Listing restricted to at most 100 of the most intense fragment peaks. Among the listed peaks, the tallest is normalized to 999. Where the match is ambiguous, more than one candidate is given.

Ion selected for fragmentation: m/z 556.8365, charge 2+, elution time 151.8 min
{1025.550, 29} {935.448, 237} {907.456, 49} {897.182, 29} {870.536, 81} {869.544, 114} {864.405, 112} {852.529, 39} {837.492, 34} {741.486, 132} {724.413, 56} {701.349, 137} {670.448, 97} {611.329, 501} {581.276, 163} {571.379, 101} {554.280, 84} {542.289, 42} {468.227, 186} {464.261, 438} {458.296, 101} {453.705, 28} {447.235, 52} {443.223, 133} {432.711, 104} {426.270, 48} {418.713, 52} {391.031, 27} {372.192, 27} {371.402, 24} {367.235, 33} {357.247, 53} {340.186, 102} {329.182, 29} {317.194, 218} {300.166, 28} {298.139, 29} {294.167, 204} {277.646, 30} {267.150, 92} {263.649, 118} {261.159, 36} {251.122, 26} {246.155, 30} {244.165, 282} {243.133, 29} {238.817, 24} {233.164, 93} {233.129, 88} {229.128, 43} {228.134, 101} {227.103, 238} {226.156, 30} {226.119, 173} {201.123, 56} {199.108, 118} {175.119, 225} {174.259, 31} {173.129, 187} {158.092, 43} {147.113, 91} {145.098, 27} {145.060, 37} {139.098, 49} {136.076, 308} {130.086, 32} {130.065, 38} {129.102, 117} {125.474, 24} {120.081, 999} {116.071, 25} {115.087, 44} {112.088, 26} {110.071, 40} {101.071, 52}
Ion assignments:
- 147.11: y1
- 244.17: y2
- 357.25: y3
- 458.30: y4
- 571.38: y5
- 670.45: y6
- 741.49: y7
- 869.54: y8
- 145.06: b1
- 443.22: b4
- 542.29: b5
- 129.10: y1-H2O
- 130.09: y1-NH3
- 226.16: y2-H2O
- 426.27: y8-H2O^2
- 226.12: b2-H2O
- 101.07: imm. Q
Sequence: (carb)-TVQAVLTLPK [70%]; else (carb)-TVQAVLTIPK [20%]
Measured neutral mass: 1111.658 Da

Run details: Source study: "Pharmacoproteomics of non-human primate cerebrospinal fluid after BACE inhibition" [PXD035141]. Sample source (organism): Macaca mulatta. Conditions of this sample: material: cerebrospinal fluid. Cleavage enzyme: trypsin. The fragmentation method was HCD, and the measurements were made on Q Exactive.